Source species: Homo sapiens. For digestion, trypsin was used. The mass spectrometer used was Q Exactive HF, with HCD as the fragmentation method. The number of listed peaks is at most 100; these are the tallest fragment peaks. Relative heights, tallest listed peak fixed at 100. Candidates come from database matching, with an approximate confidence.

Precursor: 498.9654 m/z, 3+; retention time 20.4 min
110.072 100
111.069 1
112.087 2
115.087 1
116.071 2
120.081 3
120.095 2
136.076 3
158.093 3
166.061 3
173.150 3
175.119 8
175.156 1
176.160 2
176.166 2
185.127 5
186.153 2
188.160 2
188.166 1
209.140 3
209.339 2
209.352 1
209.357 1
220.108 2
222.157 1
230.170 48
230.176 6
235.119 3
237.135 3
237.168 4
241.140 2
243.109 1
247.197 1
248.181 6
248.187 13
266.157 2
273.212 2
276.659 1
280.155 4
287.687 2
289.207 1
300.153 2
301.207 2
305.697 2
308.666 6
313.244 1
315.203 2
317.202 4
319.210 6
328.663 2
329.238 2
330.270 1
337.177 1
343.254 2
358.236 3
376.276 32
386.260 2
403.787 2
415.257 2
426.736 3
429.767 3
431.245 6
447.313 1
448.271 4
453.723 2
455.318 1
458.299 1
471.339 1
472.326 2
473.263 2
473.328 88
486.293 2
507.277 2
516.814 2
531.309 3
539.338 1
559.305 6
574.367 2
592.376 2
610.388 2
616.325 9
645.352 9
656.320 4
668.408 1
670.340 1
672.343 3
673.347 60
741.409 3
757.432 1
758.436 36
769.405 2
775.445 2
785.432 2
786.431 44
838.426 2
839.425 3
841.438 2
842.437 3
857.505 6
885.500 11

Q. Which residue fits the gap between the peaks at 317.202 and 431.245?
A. They sit 114.043 apart, and that matches asparagine (N) (residue mass 114.043).

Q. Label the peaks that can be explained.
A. {"376.28": "y1+ +K(+229.16)", "473.33": "y2+ +P", "237.17": "y2++", "610.39": "y3+ +H", "305.70": "y3++", "317.20": "b1+ +(+229.16)-S", "431.25": "b2+ +N", "559.31": "b3+ +Q", "616.33": "b4+ +G", "673.35": "b5+ +G", "786.43": "b6+ +L", "885.50": "b7+ +V", "455.32": "y2-H2O+", "592.38": "y3-H2O+", "656.32": "b5-NH3+", "769.41": "b6-NH3+", "289.21": "a1+", "531.31": "a3+", "645.35": "a5+", "758.44": "a6+", "857.51": "a7+", "209.14": "int VH-CO", "235.12": "int HP", "237.14": "int VH", "243.11": "int NQ", "110.07": "imm. H", "230.17": "cleaved tag"}

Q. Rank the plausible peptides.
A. (+229.16)-SNQGGLVHPK(+229.16) (99%)

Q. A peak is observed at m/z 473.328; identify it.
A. It is y2+ at m/z 473.328: the last 2 residues (PK), charge 1+.